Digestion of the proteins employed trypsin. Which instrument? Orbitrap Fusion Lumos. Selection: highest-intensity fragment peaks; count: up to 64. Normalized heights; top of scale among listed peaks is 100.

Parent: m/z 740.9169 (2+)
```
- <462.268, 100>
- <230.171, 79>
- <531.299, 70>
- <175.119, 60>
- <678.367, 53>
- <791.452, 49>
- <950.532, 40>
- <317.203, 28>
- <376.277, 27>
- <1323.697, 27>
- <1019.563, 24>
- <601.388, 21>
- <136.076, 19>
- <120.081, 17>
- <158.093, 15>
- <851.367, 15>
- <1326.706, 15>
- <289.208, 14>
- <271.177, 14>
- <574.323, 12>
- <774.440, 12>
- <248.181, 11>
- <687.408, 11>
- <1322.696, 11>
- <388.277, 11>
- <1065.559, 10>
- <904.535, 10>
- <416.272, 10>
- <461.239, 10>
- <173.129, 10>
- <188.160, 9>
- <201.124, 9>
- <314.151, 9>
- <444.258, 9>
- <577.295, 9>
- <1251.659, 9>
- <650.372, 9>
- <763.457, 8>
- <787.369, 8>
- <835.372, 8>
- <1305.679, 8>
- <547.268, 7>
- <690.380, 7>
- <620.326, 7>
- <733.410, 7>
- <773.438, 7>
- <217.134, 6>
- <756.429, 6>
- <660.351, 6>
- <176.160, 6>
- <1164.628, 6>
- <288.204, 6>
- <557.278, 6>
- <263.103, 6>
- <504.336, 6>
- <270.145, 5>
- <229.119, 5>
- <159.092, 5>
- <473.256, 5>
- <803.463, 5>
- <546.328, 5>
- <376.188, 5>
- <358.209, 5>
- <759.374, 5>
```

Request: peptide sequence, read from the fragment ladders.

Precursor m/z = 740.9169, charge = 2+, neutral mass = 1479.819 Da.

With water plus a proton (19.018) as the starting point, the y ladder from the C-terminus reads:
y1 175.119: +156.101 = R
y2 288.204: +113.085 = L/I
y4 462.268: +174.064 = tentatively S + S
y5 577.295: +115.027 = D
y6 690.380: +113.085 = L/I
y7 803.463: +113.083 = L/I
y8 950.532: +147.069 = F
y9 1065.559: +115.027 = D
y10 1164.628: +99.069 = V
Spacing between the final y ion and MH+: 316.20 = S with the terminal +229.16

b series, read from the N-terminus, beginning at a proton (1.007):
b1 317.203: +316.196 = S with the terminal +229.16
b2 416.272: +99.069 = V
b3 531.299: +115.027 = D
b4 678.367: +147.068 = F
b5 791.452: +113.085 = L/I
b6 904.535: +113.083 = L/I
b7 1019.563: +115.028 = D

These steps get as far as [TMT6plex]-SVDFLLD<gap 174.064>LR, leaving the gaps open. Any L could be I.

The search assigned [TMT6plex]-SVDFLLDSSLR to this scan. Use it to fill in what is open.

174.064 Da is SS, whose residues add up to 174.064.
The whole peptide comes to 1479.814 Da, against 1479.819 measured.

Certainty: 0.99
What each peak is:
F immonium	120.08
y1-NH3	158.09
internal SL-CO	173.13
y1	175.12
internal SL	201.12
internal LD	229.12
intact tag	230.17
internal DF	263.10
y2-NH3	271.18
y2	288.20
a1	289.21
b1	317.20
y3-NH3	358.21
internal DFL	376.19
a2	388.28
b2	416.27
y4-H2O	444.26
y4	462.27
b3	531.30
y5	577.30
a4	650.37
b4-H2O	660.35
b4	678.37
y6	690.38
a5	763.46
b5-H2O	773.44
b5	791.45
y7	803.46
b6	904.54
y8	950.53
b7	1019.56
y9	1065.56
y10	1164.63